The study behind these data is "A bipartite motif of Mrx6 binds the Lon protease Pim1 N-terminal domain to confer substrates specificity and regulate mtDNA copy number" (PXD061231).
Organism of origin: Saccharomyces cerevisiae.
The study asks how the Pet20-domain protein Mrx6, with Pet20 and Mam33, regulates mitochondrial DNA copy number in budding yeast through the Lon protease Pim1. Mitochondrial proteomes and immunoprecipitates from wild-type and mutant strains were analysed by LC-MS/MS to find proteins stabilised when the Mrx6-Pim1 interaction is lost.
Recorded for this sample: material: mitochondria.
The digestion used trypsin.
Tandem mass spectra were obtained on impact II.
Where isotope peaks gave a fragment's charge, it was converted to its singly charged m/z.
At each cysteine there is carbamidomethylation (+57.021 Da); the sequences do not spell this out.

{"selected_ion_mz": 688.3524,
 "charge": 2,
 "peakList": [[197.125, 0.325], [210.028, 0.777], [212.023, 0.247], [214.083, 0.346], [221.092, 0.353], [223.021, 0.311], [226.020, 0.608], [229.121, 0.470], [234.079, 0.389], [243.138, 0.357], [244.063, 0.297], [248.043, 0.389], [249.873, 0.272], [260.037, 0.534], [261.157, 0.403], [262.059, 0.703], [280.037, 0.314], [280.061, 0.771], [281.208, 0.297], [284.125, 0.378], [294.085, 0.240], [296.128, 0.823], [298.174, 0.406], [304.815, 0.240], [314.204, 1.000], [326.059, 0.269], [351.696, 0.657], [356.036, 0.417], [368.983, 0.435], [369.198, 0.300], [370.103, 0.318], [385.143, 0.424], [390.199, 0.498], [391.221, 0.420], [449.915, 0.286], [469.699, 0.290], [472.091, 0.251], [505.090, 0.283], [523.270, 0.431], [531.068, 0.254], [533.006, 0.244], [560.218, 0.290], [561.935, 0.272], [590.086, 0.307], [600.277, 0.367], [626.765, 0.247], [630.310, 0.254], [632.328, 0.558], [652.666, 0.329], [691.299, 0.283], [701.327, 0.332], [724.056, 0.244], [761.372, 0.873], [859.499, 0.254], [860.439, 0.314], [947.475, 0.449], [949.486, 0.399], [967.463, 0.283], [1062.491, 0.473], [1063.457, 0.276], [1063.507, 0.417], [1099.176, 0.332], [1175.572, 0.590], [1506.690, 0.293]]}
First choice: SILDSVEEIENK, near certain, 99%
Chemical formula: C58H98N14O24 | Calculated mass: 1374.6878 Da | Error: +1.7 ppm | Matched intensity: 20% | Bonds covered: 8 of 11 | Protein: Protein PET54 (PET54, P10834) | Residues: 187-198 | Taxon: Saccharomyces cerevisiae | Measured neutral mass: 1374.690 Da | Stretches of unproven order: S1-I2, E8-I9, N11-K12
Annotated peaks: y(2) at 261.16, b(3) at 314.20, y(3) at 390.20, y(5) at 632.33, y(6) at 761.37, y(7) at 860.44, y(8) at 947.48, y(9) at 1062.49, y(10) at 1175.57